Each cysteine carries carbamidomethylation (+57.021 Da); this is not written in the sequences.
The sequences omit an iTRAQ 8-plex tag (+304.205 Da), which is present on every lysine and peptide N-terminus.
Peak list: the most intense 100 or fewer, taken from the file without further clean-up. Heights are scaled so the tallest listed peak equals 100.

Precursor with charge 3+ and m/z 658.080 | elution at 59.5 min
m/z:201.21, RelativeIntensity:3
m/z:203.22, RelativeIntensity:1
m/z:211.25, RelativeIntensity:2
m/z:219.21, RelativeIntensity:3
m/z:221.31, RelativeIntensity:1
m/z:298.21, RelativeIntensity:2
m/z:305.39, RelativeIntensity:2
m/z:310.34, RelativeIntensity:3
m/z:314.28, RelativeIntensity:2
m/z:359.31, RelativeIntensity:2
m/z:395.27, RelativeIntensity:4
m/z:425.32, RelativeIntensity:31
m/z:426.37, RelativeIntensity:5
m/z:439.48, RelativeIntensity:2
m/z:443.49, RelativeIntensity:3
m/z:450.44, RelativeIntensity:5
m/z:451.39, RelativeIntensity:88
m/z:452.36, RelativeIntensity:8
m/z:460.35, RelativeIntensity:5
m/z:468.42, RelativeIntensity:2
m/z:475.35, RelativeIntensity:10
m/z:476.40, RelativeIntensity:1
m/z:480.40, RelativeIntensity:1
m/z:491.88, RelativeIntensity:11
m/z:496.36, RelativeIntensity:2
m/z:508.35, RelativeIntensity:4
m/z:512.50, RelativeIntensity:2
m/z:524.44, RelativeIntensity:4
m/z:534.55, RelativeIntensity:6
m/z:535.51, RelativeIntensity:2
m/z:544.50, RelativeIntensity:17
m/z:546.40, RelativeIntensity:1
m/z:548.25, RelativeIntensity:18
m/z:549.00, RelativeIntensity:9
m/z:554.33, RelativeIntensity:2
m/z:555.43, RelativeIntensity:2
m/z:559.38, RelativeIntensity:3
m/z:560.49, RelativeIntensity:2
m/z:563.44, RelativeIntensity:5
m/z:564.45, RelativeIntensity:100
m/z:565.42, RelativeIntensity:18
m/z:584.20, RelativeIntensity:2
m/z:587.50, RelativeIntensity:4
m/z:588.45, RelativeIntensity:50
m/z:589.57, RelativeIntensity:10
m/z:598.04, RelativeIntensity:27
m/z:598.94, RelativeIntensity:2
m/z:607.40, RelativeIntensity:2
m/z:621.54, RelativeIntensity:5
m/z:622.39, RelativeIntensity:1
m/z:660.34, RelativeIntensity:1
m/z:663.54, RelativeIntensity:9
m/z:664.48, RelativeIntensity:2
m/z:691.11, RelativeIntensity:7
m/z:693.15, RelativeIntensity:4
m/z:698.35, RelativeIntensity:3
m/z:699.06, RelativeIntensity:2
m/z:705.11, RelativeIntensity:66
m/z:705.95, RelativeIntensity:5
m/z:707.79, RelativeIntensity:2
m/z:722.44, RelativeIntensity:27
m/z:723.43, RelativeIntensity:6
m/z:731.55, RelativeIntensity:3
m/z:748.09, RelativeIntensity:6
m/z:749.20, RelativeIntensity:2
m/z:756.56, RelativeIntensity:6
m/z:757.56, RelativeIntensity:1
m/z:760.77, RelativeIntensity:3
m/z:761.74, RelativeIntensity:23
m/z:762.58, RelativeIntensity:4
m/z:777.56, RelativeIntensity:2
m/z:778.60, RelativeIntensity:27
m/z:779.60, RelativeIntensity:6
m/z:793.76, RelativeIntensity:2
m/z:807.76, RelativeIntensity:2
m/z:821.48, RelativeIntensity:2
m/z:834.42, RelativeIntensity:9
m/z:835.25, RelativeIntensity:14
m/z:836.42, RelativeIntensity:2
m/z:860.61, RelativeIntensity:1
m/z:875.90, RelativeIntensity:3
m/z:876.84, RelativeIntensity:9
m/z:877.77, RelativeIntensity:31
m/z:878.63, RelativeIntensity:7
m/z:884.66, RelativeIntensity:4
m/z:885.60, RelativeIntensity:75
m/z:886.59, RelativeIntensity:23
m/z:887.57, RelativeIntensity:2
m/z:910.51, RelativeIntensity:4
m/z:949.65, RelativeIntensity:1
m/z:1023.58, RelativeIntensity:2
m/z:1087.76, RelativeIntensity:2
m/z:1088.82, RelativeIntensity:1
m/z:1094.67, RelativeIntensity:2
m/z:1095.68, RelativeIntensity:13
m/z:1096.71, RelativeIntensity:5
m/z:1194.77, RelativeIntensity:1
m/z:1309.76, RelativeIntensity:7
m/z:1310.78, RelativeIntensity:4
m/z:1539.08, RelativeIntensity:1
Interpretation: GLLPAEPIVDVLK, 0.99
Mods: only the fixed ones
Calculated monoisotopic mass: 1971.2230 Da
Intensity explained: 72%
Protein match: Transforming, acidic coiled-coil containing protein 3 (Tacc3, A0A8I5Y652)
Position in protein: 485-497
Measured neutral mass: 1971.218 Da
Fragment ions: 451.39 is y1, 564.45 is y2, 663.54 is y3, 778.60 is y4, 877.77 is y5, 439.48 is y5 2+, 1087.76 is y7, 544.50 is y7 2+, 693.15 is y10 2+, 475.35 is b2, 588.45 is b3, 756.56 is b5, 885.60 is b6, 443.49 is b6 2+, 491.88 is b7 2+, 1095.68 is b8, 548.25 is b8 2+, 1194.77 is b9, 598.04 is b9 2+, 1309.76 is b10, 705.11 is b11 2+, 761.74 is b12 2+, 452.36 is y1 iso1, 476.40 is b2 iso1, 565.42 is y2 iso1, 589.57 is b3 iso1, 664.48 is y3 iso1, 757.56 is b5 iso1, 779.60 is y4 iso1, 878.63 is y5 iso1, 886.59 is b6 iso1, 1088.82 is y7 iso1, 1096.71 is b8 iso1, 1310.78 is b10 iso1

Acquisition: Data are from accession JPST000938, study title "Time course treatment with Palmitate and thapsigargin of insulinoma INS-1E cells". Species of origin: Rattus rattus. The digest was prepared with trypsin. Mass spectrometer LTQ Orbitrap Velos, fragmentation CID. MS2 resolution: low (0.5 m/z tolerance).